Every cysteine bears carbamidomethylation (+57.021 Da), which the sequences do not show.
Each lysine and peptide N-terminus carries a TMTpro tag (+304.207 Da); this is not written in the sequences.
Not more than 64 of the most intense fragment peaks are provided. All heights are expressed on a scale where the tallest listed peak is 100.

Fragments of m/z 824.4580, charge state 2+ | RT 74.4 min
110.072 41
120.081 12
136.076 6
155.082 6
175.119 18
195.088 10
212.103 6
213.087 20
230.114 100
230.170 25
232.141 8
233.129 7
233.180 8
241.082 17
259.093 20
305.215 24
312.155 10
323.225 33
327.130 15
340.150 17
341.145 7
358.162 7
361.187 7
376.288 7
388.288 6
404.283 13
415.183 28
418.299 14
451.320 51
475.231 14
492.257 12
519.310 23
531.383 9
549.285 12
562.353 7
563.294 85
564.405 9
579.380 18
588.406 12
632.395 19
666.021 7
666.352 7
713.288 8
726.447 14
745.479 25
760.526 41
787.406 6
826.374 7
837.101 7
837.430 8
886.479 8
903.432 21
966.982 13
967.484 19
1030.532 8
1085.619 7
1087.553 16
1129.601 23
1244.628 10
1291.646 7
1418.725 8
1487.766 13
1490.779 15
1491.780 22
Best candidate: VDLLPQDAPGYR
Estimated probability: 0.99
Other contenders: none close
Modifications: only the fixed ones
Share of listed intensity explained: 29%
Protein's organism: Homo sapiens
Measured neutral mass: 1646.901 Da
Order not shown by the fragments: P5-D7, P9-Y11
Peak identities: 136.076 [imm Y] | 175.119 [y1] | 305.215 [tag ion] | 341.145 [internal PQD] | 376.288 [a1] | 404.283 [b1] | 475.231 [y4-NH3] | 492.257 [y4] | 519.310 [b2] | 563.294 [y5] | 632.395 [b3] | 745.479 [b4] | 903.432 [y8] | 1085.619 [b7] | 1129.601 [y10] | 1244.628 [y11]

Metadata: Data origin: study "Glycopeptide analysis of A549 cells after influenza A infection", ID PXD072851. Recorded for this sample: organism: Homo sapiens; influenza A virus; strain: A549; material: cells; fraction: F14. The peptides come from proteins digested with trypsin. Peptides were fragmented with HCD.